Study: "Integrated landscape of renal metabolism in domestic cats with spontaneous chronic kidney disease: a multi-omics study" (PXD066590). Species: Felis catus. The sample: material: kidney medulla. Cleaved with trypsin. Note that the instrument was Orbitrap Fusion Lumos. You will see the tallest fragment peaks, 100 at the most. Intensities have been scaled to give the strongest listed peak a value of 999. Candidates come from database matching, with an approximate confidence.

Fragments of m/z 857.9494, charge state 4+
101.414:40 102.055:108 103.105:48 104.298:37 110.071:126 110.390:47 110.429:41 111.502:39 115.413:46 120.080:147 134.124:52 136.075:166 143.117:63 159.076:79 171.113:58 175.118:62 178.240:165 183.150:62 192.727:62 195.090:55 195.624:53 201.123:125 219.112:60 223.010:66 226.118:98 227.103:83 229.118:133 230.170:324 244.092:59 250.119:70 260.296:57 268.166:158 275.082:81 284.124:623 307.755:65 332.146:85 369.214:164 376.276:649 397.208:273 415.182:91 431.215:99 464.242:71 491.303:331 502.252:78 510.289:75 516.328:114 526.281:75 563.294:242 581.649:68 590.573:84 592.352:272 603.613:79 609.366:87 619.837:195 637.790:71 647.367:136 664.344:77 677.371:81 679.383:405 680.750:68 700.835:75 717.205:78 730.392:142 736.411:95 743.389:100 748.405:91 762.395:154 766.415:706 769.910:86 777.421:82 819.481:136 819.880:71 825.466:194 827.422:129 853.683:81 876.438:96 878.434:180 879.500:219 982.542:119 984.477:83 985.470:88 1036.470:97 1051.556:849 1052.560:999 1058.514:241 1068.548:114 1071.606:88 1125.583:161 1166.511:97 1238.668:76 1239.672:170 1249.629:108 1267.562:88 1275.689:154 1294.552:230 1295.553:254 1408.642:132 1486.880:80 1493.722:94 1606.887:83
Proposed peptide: GHHVAQLDPLGILDADLDSSVPADIISSTDK[TMT6plex], 0.99
Modified residues: a TMT 6/10/11-plex tag on K31
Monoisotopic mass: 3427.7674 Da
Precursor mass error: +0.3 ppm
Intensity explained: 39%
Protein match: 2-oxoglutarate dehydrogenase complex component E1 (OGDH, A0ABI7XWC9)
Order not shown by the fragments: G1-H2, Q6-L7, D8-L10, L13-V21, P22-I25
Assigned peaks: y5 = 766.415; y1 = 376.276; internal PAD = 284.124; y4 = 679.383; y2 = 491.303; intact tag = 230.170; internal PADI = 397.208; y3 = 592.352; b11^2+ = 563.294; y6 = 879.500; b12^2+ = 619.837; b11 = 1125.583; internal PLG = 268.166; y10 = 1275.689; H immonium = 110.071; b10 = 1068.548; b7 = 743.389; b4 = 431.215; internal LDAD = 415.182; y5-H2O = 748.405; b3 = 332.146; precursor-NH3^4+ = 853.683; b5 = 502.252; b12 = 1238.668; internal PADII = 510.289; b2 = 195.090